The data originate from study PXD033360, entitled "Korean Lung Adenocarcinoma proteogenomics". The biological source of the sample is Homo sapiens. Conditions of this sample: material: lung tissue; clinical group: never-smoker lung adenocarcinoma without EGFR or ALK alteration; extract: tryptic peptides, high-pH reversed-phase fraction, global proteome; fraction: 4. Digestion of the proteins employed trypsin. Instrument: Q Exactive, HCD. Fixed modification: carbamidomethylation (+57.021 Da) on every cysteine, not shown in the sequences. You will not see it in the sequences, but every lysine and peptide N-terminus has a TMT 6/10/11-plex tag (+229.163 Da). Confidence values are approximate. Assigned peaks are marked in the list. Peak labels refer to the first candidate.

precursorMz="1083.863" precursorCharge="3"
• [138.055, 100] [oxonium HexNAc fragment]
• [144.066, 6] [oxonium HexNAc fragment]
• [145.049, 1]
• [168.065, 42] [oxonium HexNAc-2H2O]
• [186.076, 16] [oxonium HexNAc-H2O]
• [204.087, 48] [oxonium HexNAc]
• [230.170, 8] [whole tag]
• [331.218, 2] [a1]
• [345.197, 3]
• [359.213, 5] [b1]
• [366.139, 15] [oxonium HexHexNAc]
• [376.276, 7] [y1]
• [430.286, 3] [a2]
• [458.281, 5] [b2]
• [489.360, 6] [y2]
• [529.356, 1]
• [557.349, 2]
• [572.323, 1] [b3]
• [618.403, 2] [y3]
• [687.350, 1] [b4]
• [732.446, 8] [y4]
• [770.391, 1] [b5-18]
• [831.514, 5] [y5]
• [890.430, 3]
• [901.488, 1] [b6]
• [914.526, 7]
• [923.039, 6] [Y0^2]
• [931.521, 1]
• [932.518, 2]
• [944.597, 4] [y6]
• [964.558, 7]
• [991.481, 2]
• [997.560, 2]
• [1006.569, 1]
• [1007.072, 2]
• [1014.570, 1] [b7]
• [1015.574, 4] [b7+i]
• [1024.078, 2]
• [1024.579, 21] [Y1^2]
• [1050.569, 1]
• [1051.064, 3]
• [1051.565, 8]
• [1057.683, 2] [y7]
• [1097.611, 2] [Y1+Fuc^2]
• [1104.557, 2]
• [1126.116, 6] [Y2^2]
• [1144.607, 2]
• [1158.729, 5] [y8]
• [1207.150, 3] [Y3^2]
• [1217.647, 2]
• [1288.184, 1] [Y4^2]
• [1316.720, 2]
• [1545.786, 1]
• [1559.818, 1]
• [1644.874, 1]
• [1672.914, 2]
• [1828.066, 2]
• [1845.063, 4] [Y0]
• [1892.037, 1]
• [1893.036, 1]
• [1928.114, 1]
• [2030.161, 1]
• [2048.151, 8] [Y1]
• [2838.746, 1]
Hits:
#1 EVN[+1403.5073]DTLLVNELK picked at isotope +1 [good, 90%]
PTMs: an N-glycan of composition HexNAc3Hex4Fuc1 on N3 | Formula: C130[13C]8H232N20[15N]2O65 | Cleavages seen: 11 of 11 | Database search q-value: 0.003 | Protein: Periostin (POSTN, Q15063) | Protein's organism: Homo sapiens | Residues whose order the peaks leave open: none